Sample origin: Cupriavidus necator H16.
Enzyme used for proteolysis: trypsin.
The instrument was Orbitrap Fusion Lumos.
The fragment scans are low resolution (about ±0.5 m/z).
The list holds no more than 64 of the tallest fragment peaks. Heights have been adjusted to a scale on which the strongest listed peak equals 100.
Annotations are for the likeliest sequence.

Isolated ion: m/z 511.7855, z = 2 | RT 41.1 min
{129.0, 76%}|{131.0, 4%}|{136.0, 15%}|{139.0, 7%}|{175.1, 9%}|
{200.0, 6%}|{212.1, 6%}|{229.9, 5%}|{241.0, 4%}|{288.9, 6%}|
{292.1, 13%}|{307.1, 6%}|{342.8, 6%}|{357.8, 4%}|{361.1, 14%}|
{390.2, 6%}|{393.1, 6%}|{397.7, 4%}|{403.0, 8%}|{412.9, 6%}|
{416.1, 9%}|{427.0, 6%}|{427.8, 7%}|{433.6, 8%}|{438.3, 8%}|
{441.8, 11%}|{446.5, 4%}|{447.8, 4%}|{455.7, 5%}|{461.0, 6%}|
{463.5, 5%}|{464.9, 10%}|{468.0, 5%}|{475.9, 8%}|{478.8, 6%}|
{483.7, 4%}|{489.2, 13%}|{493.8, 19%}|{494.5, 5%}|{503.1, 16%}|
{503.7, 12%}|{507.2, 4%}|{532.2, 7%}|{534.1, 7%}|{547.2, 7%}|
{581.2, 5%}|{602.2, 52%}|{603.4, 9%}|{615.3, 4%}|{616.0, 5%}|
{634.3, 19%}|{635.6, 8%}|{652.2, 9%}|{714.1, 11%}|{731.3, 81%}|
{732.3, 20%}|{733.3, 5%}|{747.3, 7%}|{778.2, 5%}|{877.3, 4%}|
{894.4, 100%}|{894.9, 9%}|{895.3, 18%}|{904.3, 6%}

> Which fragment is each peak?
  175.1 y1 +R
  361.1 y3 +SV
  489.2 y4 +Q
  602.2 y5 +I
  731.3 y6 +E
  894.4 y7 +Y
  447.8 y7^2
  292.1 b2 +KY
  534.1 b4 +EI
  877.3 y7-17
  403.0 b3-18
  393.1 a3
  634.3 a5
  503.7 parent-17^2
  136.0 Imm-Y
  603.4 y5 M+1

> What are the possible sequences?
KYEIQSVR (confidence 0.99)

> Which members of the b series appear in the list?
b2 and b4.